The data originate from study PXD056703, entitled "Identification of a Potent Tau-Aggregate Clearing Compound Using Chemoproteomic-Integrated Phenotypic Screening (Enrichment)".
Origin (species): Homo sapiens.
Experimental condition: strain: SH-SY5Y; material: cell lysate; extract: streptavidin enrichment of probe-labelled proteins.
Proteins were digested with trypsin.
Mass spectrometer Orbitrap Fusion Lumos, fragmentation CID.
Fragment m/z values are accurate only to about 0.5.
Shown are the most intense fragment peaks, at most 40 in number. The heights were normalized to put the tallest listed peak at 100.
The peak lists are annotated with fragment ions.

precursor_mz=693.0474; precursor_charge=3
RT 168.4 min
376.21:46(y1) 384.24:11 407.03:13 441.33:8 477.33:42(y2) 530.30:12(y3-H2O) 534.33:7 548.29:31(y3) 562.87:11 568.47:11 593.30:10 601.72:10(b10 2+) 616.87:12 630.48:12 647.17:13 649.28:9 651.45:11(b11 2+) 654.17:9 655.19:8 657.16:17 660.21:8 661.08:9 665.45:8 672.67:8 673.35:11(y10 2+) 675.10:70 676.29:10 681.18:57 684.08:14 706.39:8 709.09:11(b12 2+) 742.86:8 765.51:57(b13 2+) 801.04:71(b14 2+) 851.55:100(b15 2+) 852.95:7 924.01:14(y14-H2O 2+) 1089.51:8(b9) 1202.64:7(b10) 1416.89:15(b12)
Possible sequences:
1. VLEDQFDEIIVDIATK[+229.1629] (confidence 90%)
Chemical formula: C91[13C]4H154N19[15N]O31 | Theoretical neutral mass: 2076.1193 Da | Precursor error: +0.5 ppm | Backbone bonds with an ion: 8 of 15 | Organism: Homo sapiens